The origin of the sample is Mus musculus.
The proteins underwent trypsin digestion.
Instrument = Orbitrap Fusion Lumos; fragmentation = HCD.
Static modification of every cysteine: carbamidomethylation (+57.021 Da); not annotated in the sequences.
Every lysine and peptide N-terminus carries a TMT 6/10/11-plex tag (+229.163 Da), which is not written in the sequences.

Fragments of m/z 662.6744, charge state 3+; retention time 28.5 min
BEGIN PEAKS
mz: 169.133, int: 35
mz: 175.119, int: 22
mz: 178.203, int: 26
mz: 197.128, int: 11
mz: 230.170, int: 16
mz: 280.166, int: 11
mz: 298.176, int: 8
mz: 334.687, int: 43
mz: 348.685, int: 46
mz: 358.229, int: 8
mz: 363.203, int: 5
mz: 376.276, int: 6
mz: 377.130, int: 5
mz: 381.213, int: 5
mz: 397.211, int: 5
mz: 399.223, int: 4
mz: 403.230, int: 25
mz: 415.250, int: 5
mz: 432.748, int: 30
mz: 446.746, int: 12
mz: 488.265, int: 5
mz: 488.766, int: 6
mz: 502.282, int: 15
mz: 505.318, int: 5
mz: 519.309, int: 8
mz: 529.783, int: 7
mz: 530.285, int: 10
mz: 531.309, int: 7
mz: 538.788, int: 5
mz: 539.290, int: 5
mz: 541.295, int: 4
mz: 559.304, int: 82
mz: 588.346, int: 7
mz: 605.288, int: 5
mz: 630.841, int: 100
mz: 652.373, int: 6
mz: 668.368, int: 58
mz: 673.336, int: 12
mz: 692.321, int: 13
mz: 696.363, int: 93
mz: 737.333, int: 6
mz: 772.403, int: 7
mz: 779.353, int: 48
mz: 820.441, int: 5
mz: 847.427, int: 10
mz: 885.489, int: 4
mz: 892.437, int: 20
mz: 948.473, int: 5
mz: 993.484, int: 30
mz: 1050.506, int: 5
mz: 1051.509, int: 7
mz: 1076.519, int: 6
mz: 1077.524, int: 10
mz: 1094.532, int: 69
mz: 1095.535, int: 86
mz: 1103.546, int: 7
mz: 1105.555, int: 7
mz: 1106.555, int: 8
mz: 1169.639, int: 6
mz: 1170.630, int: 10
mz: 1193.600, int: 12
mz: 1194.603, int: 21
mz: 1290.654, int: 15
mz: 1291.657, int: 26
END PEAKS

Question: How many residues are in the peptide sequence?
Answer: The peptide is 17 residues long.

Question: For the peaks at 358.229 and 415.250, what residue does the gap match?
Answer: The interval measures 57.021 and matches glycine (G), residue mass 57.021.

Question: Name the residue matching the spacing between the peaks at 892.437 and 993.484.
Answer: With a residue mass of 101.048, threonine (T) matches the gap of 101.047.

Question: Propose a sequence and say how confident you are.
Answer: QGSGHPVTTISSSDVER
Certainty: confident, 99%

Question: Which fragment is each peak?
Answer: 696.363 b5; 1095.535 y10 13C; 559.304 b4; 1094.532 y10; 668.368 a5; 779.353 y7; 348.685 b5++; 169.133 internal-PV-CO; 993.484 y9; 403.230 y3; 175.119 y1; 892.437 y8; 230.170 tag ion; 502.282 b3; 1290.654 y12; 692.321 y6; 1193.600 y11; 446.746 b7++; 197.128 internal-PV; 280.166 internal-PVT-H2O; 298.176 internal-PVT; 358.229 b1; 531.309 a4; 1076.519 y10-H2O; 488.766 b8-H2O++ 13C; 488.265 b8-H2O++; 539.290 b9-H2O++ 13C; 538.788 b9-H2O++; 397.211 b6++; 415.250 b2; 377.130 internal-SSSD; 605.288 y5; 399.223 internal-PVTT; 541.295 b4-H2O

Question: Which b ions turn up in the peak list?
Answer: b1, b2, b3, b4, b5, b6 and b7.

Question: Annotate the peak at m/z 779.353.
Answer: The signal at m/z 779.353 is annotated y7: the last 7 residues (SSSDVER), charge 1+.